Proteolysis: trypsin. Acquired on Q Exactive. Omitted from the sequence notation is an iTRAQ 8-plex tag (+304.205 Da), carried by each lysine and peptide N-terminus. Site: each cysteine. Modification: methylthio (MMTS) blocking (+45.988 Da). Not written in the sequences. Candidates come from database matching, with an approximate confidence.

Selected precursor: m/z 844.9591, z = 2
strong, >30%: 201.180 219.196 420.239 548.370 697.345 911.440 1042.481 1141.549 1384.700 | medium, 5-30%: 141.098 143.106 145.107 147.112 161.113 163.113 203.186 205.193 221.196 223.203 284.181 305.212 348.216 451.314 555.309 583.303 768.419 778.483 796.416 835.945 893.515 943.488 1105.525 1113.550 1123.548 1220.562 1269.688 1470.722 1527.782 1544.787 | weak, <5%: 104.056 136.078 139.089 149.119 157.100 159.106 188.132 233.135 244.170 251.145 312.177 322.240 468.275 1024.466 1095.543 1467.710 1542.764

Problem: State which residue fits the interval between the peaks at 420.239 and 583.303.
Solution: Gap of 163.064 observed, consistent with residue mass 163.063 for tyrosine (Y).

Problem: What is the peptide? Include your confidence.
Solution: DYNVDMVPK [high]

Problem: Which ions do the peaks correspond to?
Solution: [(136.078, "immonium Y"), (305.212, "tag ion"), (420.239, "b1"), (451.314, "y1"), (548.370, "y2"), (555.309, "a2"), (583.303, "b2"), (697.345, "b3"), (768.419, "a4"), (778.483, "y4"), (796.416, "b4"), (893.515, "y5"), (911.440, "b5"), (1024.466, "b6-H2O"), (1042.481, "b6"), (1113.550, "a7"), (1123.548, "b7-H2O"), (1141.549, "b7"), (1269.688, "y8")]

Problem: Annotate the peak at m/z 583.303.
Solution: m/z 583.303 corresponds to b2, i.e. the first 2 residues (DY), charge 1+.